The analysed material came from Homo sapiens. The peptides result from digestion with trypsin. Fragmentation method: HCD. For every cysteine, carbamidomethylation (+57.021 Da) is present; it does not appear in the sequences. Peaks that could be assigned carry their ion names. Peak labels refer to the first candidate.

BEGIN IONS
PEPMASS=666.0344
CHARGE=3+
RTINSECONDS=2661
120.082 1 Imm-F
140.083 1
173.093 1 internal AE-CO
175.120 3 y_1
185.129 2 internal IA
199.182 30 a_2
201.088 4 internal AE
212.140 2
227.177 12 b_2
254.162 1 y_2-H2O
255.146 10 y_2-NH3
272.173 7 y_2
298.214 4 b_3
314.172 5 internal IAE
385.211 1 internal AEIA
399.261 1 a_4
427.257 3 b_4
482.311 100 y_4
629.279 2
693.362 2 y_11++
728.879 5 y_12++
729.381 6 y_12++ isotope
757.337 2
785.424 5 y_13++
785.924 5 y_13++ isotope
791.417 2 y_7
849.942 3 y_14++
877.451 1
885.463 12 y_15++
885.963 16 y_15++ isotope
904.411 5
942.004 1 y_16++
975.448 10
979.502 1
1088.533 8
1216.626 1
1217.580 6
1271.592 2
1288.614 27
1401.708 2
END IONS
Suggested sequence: LIAEIAFQYRHGDPIPR
Reliability: firm
Modified residues: none
Molecular formula: C92H142N26O24
Intensity explained: 78%
Observed mass: 1995.081 Da
Residues the ladder does not order: F7-R10, H11-D13, P14-I15